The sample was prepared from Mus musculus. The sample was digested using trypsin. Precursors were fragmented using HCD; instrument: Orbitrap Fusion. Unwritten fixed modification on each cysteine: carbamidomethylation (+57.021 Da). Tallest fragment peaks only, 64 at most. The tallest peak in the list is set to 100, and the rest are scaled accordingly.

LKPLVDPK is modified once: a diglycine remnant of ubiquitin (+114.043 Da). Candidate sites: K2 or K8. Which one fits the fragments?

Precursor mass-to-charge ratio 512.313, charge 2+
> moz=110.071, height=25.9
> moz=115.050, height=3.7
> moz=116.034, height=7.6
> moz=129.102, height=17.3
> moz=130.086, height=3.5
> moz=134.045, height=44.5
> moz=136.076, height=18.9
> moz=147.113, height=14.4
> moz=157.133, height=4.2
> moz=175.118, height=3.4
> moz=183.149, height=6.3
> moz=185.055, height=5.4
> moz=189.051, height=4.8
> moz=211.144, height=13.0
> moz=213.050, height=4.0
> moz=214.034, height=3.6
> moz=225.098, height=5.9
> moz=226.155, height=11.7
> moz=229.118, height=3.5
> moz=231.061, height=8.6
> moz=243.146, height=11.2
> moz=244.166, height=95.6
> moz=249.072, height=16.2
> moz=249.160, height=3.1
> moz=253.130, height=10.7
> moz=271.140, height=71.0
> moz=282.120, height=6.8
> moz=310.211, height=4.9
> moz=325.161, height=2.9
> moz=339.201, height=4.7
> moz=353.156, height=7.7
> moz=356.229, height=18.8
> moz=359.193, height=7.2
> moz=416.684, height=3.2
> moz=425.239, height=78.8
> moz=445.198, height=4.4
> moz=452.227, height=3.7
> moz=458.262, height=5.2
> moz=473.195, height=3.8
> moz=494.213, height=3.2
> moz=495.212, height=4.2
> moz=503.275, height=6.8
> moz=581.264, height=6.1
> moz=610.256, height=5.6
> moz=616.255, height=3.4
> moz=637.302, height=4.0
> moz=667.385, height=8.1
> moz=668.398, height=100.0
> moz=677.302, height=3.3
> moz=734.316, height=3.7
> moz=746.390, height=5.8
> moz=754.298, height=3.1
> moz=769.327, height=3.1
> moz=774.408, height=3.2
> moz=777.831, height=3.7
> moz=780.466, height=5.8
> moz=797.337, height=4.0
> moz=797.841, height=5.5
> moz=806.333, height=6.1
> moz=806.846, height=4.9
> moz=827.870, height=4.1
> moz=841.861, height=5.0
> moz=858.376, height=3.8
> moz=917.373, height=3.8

The position is K2, as in LK[GG]PLVDPK. The signal assigned to y2+ at 244.166, b2+ at 356.229 and y6+ at 668.398 is compatible with K2 and not with K8.

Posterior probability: 99%
Interpreted peaks: y1-H2O+ (129.102) | y1-NH3+ (130.086) | y1+ (147.113) | y2-H2O+ (226.155) | y2+ (244.166) | int. PLV (310.211) | b2-NH3+ (339.201) | b2+ (356.229) | y3+ (359.193) | int. PLVD (425.239) | y4+ (458.262) | y6+ (668.398) | b6+ (780.466)